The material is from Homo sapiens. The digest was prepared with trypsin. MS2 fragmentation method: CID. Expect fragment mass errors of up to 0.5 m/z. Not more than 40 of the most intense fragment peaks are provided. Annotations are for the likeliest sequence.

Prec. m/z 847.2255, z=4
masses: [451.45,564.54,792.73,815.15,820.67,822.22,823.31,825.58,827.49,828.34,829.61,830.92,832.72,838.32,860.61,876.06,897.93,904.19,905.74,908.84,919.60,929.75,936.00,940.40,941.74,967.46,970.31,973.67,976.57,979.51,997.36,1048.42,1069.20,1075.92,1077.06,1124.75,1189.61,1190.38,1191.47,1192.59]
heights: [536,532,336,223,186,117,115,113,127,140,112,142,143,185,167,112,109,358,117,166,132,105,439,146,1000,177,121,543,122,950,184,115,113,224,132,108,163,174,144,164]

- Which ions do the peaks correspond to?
  y1+ at 451.45, y2+ at 564.54, y4+ at 792.73, b20+++ at 904.19, y5+ at 905.74, b12++ at 919.60, b21+++ at 941.74, y18+++ or b13-H2O++ at 967.46, b13++ at 976.57, b22+++ at 979.51, y13++ at 1048.42, b15++ at 1075.92, b9+ at 1192.59

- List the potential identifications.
  NAADDSADK[TMTpro]VNK[TMTpro]NPTPAYLDLLK[TMTpro]
Est. probability: 99%

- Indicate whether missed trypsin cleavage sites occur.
  2, C-terminal to K9 and K12.

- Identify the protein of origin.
  Zinc finger protein 217 (ZNF217, O75362), residues 605 to 627.

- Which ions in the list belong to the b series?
  b9, b12, b13, b15, b20, b21 and b22.

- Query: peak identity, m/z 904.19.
  m/z 904.19 is assigned as b20+++, that is, the first 20 residues (NAADDSADKVNKNPTPAYLD), charge 3+.